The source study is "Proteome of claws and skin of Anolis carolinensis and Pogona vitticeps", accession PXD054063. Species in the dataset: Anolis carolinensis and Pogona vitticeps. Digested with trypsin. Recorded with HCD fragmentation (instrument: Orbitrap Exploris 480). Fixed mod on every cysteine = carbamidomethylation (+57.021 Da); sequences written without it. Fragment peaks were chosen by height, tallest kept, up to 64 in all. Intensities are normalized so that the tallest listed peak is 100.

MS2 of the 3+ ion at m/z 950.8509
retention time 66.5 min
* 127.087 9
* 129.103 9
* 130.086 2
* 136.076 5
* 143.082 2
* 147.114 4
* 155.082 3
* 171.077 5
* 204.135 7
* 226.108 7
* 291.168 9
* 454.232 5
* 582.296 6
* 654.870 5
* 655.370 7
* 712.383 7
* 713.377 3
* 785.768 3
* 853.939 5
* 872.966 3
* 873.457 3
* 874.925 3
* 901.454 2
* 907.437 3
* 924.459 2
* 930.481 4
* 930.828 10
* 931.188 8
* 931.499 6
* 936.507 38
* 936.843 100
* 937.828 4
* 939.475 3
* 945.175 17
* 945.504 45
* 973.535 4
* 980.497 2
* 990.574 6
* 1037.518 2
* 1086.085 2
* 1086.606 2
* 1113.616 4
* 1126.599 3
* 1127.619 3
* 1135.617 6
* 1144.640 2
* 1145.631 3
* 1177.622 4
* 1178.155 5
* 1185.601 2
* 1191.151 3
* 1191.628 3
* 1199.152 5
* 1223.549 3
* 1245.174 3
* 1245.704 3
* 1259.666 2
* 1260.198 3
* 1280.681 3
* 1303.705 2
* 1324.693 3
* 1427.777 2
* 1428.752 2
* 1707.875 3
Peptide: LAERFLTAAK(carb)PADDSVRVSVVQYSGK
Chance of being right: 40%
Ions assigned: 147.114 y1 | 204.135 y2 | 291.168 y3 | 454.232 y4 | 582.296 y5 | 654.870 y12^2+ | 712.383 y13^2+ | 853.939 y16^2+ | 1144.640 b10 | 1427.777 b13 | 1199.152 b22^2+ | 1280.681 b23^2+ | 129.103 y1-H2O | 130.086 y1-NH3 | 930.481 y17-H2O^2+ | 1324.693 y24-H2O^2+ | 1127.619 b10-NH3 | 1126.599 b21-NH3^2+ | 945.175 parent-NH3^3+ | 136.076 immonium Y | 655.370 y12^2+ iso1 | 945.504 parent-NH3^3+ iso1